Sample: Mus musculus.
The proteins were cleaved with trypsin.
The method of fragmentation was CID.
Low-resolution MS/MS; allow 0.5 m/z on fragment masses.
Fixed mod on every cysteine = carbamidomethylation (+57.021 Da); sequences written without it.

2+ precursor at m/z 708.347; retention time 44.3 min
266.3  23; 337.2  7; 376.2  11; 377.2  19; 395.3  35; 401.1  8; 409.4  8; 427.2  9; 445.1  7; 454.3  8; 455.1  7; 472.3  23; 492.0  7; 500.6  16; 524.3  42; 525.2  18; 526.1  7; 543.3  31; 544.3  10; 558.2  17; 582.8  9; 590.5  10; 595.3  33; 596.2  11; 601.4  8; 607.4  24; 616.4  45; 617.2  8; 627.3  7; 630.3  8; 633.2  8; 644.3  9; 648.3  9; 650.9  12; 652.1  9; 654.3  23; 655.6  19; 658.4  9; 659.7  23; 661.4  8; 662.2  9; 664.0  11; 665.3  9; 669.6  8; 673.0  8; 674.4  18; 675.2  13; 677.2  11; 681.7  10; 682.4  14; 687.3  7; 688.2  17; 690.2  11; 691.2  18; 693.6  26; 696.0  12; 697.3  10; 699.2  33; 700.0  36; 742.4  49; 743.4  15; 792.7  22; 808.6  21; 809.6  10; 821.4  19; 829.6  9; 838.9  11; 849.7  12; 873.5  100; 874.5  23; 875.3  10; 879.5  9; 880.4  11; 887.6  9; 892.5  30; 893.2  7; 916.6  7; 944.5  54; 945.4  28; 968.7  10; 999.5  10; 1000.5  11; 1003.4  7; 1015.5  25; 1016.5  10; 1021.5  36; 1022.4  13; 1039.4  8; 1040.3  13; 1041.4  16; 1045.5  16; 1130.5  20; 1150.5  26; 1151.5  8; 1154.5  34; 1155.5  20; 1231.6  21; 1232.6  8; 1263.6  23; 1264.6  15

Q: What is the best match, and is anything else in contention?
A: AITDAAMM[Oxidation]AEELK[Label:13C(6)]
Match confidence: 95%
Could also be: nothing close

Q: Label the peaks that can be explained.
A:
266.3 y2
395.3 y3
524.3 y4
595.3 y5
742.4 y6
873.5 y7
944.5 y8
1015.5 y9
1130.5 y10
1231.6 y11
616.4 y11(2+)
673.0 y12(2+)
401.1 b4
472.3 b5
543.3 b6
674.4 b7
821.4 b8
892.5 b9
1021.5 b10
1150.5 b11
1263.6 b12
454.3 b5-H2O
1003.4 b10-H2O
699.2 precursor-H2O(2+)
544.3 b6+i
596.2 y5+i
743.4 y6+i
874.5 y7+i
945.4 y8+i
1016.5 y9+i
1022.4 b10+i
1151.5 b11+i
1232.6 y11+i
1264.6 b12+i